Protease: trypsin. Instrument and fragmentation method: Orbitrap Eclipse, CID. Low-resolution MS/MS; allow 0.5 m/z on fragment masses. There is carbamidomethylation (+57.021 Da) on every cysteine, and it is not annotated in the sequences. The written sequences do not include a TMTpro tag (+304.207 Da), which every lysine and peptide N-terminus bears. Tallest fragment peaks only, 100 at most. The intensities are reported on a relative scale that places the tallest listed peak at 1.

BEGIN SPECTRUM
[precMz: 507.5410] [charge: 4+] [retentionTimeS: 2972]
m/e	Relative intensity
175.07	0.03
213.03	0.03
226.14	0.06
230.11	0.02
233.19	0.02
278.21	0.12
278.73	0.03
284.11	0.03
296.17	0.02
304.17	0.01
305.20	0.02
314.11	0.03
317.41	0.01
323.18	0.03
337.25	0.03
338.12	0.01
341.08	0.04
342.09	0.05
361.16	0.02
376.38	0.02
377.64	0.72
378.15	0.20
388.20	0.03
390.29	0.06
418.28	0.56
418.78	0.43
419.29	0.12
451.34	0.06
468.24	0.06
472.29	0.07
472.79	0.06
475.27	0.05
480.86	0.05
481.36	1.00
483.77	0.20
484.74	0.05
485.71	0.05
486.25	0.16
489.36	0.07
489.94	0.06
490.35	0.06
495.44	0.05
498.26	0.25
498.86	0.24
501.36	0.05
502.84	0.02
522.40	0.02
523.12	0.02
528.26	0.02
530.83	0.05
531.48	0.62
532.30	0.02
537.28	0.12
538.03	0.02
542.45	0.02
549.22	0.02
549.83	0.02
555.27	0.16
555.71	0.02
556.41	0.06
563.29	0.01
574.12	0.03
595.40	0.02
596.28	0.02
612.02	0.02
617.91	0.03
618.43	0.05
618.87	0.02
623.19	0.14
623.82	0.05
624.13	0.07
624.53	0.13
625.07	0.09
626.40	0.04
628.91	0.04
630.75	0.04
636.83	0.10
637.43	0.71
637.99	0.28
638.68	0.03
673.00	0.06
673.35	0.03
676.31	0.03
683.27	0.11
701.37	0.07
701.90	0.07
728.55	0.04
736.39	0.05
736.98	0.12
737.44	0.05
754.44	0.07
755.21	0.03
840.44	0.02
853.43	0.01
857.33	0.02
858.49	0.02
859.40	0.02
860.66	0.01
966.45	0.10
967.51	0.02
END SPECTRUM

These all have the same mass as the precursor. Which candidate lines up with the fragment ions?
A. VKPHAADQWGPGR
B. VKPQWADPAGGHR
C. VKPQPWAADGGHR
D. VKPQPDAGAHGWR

It's D: VKPQPDAGAHGWR.

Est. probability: 99%
Peak identities: 175.07 is y1; 278.21 is y4^2; 377.64 is y7^2; 418.28 is y3; 418.78 is b2^2; 483.77 is y9^2; 531.48 is b4^2; 537.28 is y4-H2O or b10^3; 555.27 is y4; 626.40 is y5; 637.43 is b6^2; 683.27 is y6; 736.98 is b9^2; 754.44 is y7; 966.45 is y9; 967.51 is y9 13C